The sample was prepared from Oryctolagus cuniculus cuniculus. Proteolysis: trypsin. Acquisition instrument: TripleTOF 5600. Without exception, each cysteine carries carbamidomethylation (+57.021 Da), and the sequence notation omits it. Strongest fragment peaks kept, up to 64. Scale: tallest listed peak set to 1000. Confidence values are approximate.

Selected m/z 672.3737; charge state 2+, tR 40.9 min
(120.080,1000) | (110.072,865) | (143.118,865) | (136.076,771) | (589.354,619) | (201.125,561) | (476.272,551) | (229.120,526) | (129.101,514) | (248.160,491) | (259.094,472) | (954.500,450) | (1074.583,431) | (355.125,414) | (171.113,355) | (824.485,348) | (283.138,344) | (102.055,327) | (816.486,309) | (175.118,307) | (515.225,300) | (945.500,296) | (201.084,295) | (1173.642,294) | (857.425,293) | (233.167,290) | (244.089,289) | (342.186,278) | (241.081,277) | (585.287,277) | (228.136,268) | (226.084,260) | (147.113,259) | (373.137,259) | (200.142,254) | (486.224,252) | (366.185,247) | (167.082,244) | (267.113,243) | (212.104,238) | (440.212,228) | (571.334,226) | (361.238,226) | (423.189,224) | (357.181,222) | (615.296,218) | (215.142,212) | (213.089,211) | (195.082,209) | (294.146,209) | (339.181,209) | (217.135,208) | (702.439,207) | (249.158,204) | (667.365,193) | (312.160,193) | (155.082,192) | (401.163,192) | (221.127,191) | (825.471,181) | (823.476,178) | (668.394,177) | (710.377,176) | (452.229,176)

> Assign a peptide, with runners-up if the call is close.
1. GIVEENILDLTK | confident

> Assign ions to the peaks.
102.055: imm E; 129.101: y1-H2O; 143.118: a2; 147.113: y1; 171.113: b2; 248.160: y2; 355.125: int. EEN-H2O; 361.238: y3; 373.137: int. EEN; 476.272: y4; 571.334: y5-H2O; 589.354: y5; 702.439: y6; 816.486: y7; 1074.583: y9; 1173.642: y10

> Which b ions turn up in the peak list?
b2.

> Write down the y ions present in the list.
y1, y2, y3, y4, y5, y6, y7, y9 and y10.

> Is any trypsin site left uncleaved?
It has none.